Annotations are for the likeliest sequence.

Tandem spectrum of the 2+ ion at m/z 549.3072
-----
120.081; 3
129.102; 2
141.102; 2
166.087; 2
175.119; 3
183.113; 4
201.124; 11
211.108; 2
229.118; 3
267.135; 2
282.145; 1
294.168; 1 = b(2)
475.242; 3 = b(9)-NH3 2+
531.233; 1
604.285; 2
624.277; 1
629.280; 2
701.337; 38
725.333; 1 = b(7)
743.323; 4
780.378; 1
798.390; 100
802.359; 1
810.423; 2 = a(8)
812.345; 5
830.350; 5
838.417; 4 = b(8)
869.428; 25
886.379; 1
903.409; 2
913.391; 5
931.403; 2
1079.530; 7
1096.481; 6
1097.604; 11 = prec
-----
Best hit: RHESGASIKI
Confidence: 90%
Molecular formula: C46H80N16O15; Error: +0.9 ppm; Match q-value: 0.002; Organism: Homo sapiens
Looks chimeric with: HRYGDGGSTF, 2+, precursor 548.75. Ions: y(1) 166.087, y(2) 267.135, b(5) 629.280, b(7) 743.323, b(8) 830.350, b(9) 931.403

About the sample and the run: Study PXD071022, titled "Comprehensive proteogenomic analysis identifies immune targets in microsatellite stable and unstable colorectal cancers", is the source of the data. The biological source of the sample is Homo sapiens. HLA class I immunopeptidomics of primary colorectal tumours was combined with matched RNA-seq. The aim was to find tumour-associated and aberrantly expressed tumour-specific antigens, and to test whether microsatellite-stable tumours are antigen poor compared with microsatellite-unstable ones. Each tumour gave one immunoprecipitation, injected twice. Sample conditions: material: primary tumor tissue (colon); clinical group: colorectal adenocarcinoma; extract: HLA class I peptides (W6/32 immunoprecipitation). Digestion protocol: none (no protease). Source instrument: Orbitrap Ascend.